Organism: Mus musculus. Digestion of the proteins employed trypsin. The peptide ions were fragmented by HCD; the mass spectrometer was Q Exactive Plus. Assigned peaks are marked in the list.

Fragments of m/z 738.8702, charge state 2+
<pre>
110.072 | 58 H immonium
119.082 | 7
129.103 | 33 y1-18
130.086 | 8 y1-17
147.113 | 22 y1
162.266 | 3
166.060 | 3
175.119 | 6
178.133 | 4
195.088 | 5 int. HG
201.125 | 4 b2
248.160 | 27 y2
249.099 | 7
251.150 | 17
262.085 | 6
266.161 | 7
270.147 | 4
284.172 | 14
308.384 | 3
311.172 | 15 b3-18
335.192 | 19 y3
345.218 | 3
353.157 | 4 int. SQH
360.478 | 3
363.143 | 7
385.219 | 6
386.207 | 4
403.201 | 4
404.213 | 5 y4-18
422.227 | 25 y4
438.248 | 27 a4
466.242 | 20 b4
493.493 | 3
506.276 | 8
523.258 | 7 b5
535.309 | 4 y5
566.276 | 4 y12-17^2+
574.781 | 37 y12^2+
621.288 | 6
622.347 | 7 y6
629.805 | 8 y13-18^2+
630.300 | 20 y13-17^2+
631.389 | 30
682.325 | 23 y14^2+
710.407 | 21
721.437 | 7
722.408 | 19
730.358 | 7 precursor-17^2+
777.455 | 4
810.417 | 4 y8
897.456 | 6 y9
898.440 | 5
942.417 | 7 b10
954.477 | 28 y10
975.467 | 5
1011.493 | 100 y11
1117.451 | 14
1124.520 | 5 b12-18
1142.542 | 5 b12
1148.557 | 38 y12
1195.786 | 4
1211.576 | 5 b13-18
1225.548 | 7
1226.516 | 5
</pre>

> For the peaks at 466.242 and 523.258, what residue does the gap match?
For a gap of 57.016, the match is glycine (G), with residue mass 57.021.

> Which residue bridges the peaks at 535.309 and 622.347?
The distance between the peaks is 87.038, which fits the residue mass of serine (S), 87.032.

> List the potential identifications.
ISQHGGSSTSLSSTK
Conf.: 99%